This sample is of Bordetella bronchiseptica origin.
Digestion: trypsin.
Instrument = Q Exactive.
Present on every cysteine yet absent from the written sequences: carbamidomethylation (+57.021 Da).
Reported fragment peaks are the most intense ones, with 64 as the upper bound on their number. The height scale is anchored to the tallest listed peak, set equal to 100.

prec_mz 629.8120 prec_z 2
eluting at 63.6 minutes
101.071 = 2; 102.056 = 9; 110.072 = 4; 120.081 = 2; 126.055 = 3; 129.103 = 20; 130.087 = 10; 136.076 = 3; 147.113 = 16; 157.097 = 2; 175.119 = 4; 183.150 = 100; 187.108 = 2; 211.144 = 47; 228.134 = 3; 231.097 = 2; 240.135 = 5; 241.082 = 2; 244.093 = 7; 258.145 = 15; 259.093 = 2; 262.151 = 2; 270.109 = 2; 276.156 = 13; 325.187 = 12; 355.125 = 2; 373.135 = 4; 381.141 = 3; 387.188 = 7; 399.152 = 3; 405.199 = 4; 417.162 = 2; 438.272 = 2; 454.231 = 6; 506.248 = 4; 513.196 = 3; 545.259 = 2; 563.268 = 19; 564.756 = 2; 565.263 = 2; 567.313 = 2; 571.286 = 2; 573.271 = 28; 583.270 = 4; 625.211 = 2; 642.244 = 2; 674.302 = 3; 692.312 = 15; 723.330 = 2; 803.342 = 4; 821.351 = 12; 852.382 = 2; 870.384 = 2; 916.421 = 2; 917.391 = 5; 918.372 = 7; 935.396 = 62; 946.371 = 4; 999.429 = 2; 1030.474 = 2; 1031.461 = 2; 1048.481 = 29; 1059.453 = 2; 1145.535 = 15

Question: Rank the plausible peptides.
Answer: IPINEEGTEEK (almost certain)

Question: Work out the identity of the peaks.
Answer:
102.056	immonium E
129.103	y1-H2O
130.087	y1-NH3
147.113	y1
183.150	a2
211.144	b2
228.134	int. IN
231.097	int. TE
241.082	int. EE-H2O
244.093	int. NE
258.145	y2-H2O
259.093	int. EE
276.156	y2
325.187	int. PIN
355.125	int. NEE-H2O
373.135	int. NEE
387.188	y3-H2O
405.199	y3
417.162	int. EEGT
438.272	b4
454.231	int. PINE
506.248	y4
545.259	y5-H2O
563.268	y5
564.756	y10-NH3 2+
565.263	y10-NH3 2+ isotope
567.313	b5
573.271	y10 2+
583.270	int. PINEE
674.302	y6-H2O
692.312	y6
803.342	y7-H2O
821.351	y7
917.391	y8-H2O
918.372	y8-NH3
935.396	y8
1030.474	y9-H2O
1031.461	y9-NH3
1048.481	y9
1145.535	y10

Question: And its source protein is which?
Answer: 4-hydroxyphenylpyruvate dioxygenase (hppD, A0ABR4RI68), residues 229 to 239.